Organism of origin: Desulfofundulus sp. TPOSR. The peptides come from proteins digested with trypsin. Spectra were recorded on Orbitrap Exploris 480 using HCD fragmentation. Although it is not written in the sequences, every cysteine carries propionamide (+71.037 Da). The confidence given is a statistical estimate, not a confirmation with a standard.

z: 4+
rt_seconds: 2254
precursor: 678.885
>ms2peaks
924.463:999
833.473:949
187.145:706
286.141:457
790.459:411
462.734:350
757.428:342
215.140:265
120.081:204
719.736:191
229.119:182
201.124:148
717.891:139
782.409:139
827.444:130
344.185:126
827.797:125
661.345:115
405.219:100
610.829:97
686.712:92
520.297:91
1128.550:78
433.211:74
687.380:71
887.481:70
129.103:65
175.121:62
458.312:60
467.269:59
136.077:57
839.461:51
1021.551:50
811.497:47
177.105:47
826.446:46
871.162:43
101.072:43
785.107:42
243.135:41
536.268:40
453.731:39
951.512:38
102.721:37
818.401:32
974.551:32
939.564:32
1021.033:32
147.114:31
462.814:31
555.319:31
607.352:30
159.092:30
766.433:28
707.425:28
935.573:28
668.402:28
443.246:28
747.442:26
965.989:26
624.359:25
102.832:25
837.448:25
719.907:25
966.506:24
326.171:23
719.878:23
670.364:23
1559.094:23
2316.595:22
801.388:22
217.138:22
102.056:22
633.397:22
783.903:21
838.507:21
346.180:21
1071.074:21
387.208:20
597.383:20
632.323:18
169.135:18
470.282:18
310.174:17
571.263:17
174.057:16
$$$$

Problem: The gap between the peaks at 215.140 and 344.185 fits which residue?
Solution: With a residue mass of 129.043, glutamate (E) matches the gap of 129.045.

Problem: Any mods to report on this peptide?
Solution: Modifications to report: none.

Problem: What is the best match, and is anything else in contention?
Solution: TLEVLVRQPLELTGTEGRFDVLAR
Chance of being right: 0.99

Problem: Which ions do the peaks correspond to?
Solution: {"imm. Q": 101.07, "imm. E": 102.06, "imm. F": 120.08, "y1": 175.12, "a2": 187.15, "b2": 215.14, "LE internal": 243.14, "b3-H2O": 326.17, "b3": 344.19, "b4": 443.25, "y4": 458.31, "y8^2": 467.27, "b8^2": 470.28, "y5-H2O": 555.32, "y11^2": 610.83, "y12^2": 661.35, "y18^3": 686.71, "y13^2": 717.89, "y19^3": 719.74, "y20^3": 757.43, "b14-H2O^2": 766.43, "y14^2": 782.41, "y21^3": 790.46, "b7": 811.50, "y22^3": 833.47, "y23^3": 871.16, "y16^2": 887.48, "b8": 939.56, "y17^2": 951.51, "y18-NH3^2": 1021.03}
Further peaks fit a co-eluting peptide: DLGFPGSYPFTR/2 at m/z 678.84, with b2 229.12, b3 286.14, b4 433.21, y8 924.46, y10 1128.55